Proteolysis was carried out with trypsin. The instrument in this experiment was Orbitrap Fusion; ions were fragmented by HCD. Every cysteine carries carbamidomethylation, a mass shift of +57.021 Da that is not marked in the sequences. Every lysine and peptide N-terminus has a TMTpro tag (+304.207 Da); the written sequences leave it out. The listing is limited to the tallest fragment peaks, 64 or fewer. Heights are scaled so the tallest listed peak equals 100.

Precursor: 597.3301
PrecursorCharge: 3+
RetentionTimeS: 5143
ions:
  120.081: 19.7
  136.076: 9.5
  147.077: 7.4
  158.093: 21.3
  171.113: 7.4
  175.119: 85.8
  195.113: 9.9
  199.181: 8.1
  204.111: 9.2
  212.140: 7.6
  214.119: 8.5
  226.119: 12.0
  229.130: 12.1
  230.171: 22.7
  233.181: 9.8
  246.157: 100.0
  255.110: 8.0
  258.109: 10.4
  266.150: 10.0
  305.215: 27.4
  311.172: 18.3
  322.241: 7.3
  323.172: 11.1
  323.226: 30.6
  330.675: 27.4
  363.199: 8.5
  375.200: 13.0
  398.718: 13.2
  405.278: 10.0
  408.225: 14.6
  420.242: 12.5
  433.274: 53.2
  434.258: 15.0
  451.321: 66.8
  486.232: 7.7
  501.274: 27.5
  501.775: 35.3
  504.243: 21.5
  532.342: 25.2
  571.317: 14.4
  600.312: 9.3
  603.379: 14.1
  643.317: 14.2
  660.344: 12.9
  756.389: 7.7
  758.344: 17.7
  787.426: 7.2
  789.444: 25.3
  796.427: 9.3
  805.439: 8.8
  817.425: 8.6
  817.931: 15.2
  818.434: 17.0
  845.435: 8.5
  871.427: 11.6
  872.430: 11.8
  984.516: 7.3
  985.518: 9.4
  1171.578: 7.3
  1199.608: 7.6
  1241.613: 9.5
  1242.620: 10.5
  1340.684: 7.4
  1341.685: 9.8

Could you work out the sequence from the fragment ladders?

The neutral mass of the precursor (m/z 597.3301, 3+) is 1788.968 Da.

y series read C-terminus first; origin at water plus a proton (19.018):
y1 175.119: +156.101 = R
y2 246.157: +71.038 = A
y3 375.200: +129.043 = E
y4 504.243: +129.043 = E
y5 660.344: +156.101 = R
MH+ minus the last y ion: 1129.63 = residues left unassigned

From a start of one proton (1.007), the b ions read from the N-terminal end:
b1 433.274: +432.267 = Q with the terminal +304.21
b2 532.342: +99.068 = V
b3 603.379: +71.037 = A
b? 789.444: +186.065 = a mass that would fit W, or A + D, or E + G

Across the two ladders, b 789.444 to the complement of y 660.344: 341.20 = residues left unassigned

Partial sequence: QVA[186.065 Da][341.20 Da]REEAR.

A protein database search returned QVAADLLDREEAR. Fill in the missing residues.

186.065: AD, 186.064 by calculation
341.20: LLD, 341.195 by calculation
Calculated mass 1788.965 Da; observed 1788.968 Da.

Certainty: 0.99
Peak identities:
175.119 → y1
246.157 → y2
375.200 → y3
504.243 → y4
660.344 → y5
330.675 → y5(2+)
501.274 → y8(2+)
433.274 → b1
532.342 → b2
603.379 → b3
789.444 → b5
158.093 → y1-17
229.130 → y2-17
486.232 → y4-18
643.317 → y5-17
758.344 → y6-17
871.427 → y7-17
984.516 → y8-17
1241.613 → y11-17
1340.684 → y12-17
405.278 → a1
171.113 → internal VA
258.109 → internal AAD
305.215 → cleaved tag
872.430 → y7-17 iso1
1242.620 → y11-17 iso1
1341.685 → y12-17 iso1